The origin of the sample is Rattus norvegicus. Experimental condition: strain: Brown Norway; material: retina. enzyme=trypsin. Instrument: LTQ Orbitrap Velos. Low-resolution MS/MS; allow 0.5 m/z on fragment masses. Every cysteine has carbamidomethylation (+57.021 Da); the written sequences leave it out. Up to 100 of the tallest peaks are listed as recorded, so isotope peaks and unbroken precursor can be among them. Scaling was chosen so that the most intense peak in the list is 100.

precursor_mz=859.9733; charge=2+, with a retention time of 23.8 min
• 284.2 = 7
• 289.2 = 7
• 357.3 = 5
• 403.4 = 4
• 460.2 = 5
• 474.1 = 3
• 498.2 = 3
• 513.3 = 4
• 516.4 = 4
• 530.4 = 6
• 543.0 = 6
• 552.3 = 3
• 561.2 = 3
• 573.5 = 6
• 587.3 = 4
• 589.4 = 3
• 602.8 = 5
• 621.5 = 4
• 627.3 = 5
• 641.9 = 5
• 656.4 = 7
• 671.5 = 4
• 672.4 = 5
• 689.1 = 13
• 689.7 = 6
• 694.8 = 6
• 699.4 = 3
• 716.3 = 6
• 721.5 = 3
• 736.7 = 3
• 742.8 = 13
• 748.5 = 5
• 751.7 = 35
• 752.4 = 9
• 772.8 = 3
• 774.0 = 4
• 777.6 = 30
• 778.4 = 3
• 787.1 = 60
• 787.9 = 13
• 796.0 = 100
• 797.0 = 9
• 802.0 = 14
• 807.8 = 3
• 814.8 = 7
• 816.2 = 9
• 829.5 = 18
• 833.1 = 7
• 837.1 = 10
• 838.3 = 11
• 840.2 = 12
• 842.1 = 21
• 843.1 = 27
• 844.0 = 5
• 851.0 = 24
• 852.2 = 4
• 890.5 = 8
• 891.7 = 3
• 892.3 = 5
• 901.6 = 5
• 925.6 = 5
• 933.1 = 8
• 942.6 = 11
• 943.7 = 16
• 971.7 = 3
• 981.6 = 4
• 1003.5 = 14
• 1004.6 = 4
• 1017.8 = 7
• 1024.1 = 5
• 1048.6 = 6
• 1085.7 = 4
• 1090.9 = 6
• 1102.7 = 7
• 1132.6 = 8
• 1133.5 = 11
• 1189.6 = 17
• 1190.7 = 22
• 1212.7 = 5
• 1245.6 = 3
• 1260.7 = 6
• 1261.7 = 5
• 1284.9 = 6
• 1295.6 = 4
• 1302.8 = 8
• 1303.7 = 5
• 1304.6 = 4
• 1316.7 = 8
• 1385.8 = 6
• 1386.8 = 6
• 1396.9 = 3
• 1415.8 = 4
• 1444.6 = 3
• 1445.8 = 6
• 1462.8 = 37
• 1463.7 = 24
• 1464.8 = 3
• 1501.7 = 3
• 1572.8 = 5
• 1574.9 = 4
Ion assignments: 289.2 -> y3 +AAK, 403.4 -> y4 +N, 516.4 -> y5 +L, 777.6 -> y7 +CT, 890.5 -> y8 +I, 1003.5 -> y9 +L, 1132.6 -> y10 +E, 1189.6 -> y11 +G, 1302.8 -> y12 +L, 1462.8 -> y13 +C, 796.0 -> y14 2+ +K, 530.4 -> b4, 587.3 -> b5 +G, 716.3 -> b6 +E, 829.5 -> b7 +L, 942.6 -> b8 +I, 1102.7 -> b9 +C, 1316.7 -> b11 +TL, 1501.7 -> b13 +NA, 751.7 -> b13 2+, 1445.8 -> y13-NH3, 513.3 -> b4-NH3, 699.4 -> b6-NH3, 925.6 -> b8-NH3, 787.1 -> b14 2+ or y14-H2O 2+, 851.0 -> precursor-H2O 2+, 778.4 -> y7 isotope, 1004.6 -> y9 isotope, 1303.7 -> y12 isotope, 1463.7 -> y13 isotope
Match: KKCLGELICTLNAAK
Match confidence: 99%
Modifications: only the fixed ones
Molecular formula: C73H131N21O22S2
Monoisotopic mass: 1717.9219 Da
Error: +5.9 ppm
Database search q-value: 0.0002
Precursor neutral mass: 1717.932 Da